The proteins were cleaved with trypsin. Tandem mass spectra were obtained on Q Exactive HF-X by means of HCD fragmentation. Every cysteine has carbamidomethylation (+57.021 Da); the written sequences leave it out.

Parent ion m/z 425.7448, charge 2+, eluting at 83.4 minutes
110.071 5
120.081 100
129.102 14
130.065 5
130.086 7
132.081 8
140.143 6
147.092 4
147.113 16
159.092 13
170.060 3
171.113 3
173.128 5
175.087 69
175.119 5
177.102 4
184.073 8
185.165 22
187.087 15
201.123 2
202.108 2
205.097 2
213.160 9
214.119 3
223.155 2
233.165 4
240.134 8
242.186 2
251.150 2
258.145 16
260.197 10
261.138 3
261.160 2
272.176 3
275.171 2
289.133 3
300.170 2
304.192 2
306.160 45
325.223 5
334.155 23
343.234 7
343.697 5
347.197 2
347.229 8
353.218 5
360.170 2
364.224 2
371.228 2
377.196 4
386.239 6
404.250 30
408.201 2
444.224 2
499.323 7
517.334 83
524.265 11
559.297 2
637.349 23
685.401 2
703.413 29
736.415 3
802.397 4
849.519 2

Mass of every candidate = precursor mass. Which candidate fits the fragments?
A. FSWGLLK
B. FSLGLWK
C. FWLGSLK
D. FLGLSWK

FWLGSLK, listed as C. Matched b and y ions stand at 3 for A, 2 for B, 7 for C and 3 for D.

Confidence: 99%
Peak assignments: 120.081 imm. F, 517.334 y5, 306.160 a2, 404.250 y4, 703.413 y6, 334.155 b2, 147.113 y1, 258.145 int. LGS, 129.102 y1-H2O, 159.092 imm. W, 260.197 y2, 240.134 int. LGS-H2O, 347.229 y3, 130.086 y1-NH3, 499.323 y5-H2O, 386.239 y4-H2O, 173.128 int. SL-CO, 343.697 y6-NH3 2+, 171.113 int. LG, 272.176 int. WL-CO, 242.186 y2-H2O, 201.123 int. SL, 300.170 int. WL, 371.228 int. LGSL, 444.224 int. WLGS, 685.401 y6-H2O